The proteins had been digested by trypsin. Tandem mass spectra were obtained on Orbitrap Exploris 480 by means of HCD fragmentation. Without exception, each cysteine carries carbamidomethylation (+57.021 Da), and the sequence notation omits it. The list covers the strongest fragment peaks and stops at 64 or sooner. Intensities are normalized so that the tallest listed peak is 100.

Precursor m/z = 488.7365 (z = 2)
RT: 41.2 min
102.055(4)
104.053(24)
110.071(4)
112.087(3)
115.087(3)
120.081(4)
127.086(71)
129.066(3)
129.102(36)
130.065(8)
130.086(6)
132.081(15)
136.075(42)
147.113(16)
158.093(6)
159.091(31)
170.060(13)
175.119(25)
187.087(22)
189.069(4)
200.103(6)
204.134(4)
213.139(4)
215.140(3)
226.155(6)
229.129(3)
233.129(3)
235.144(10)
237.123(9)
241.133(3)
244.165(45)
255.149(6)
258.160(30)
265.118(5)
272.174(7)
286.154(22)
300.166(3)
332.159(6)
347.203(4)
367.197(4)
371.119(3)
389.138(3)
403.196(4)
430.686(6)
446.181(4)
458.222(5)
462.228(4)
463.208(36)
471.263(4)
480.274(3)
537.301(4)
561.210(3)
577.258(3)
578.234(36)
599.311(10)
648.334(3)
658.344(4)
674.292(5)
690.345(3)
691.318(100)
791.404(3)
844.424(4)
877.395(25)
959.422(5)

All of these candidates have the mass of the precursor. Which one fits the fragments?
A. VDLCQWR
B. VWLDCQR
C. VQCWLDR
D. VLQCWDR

B

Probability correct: 0.99
Assignments: 175.119 -> y1; 463.208 -> y3; 578.234 -> y4; 691.318 -> y5; 877.395 -> y6; 286.154 -> b2; 674.292 -> b5; 158.093 -> y1-NH3; 446.181 -> y3-NH3; 561.210 -> y4-NH3; 430.686 -> y6-NH3++; 258.160 -> a2; 112.087 -> R-NH3 immonium; 159.091 -> W immonium